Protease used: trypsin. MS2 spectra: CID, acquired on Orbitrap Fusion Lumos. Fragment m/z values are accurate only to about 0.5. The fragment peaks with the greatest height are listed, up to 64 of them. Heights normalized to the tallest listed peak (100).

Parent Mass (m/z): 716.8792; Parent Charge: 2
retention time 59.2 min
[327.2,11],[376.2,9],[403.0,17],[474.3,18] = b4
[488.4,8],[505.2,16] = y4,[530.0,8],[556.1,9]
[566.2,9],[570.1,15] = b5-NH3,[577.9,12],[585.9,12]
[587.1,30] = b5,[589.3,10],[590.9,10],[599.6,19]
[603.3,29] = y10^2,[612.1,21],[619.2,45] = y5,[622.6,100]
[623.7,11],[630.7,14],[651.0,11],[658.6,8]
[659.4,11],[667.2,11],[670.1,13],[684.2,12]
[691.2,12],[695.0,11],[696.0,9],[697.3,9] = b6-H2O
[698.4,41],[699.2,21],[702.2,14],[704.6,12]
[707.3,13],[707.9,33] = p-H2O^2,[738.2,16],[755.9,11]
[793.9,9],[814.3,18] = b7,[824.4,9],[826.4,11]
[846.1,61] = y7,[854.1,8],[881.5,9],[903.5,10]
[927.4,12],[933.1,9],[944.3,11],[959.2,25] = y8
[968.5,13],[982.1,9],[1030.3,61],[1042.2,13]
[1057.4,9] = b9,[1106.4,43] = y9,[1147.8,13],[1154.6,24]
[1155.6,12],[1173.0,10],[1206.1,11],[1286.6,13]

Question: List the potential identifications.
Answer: LNVFIQVNESNR (confident)

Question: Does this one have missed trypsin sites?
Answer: Missed sites: 0.

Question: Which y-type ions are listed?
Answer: y4, y5, y7, y8, y9 and y10.

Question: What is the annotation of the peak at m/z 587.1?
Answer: The ion at m/z 587.1 is b5, corresponding to the first 5 residues (LNVFI), charge 1+.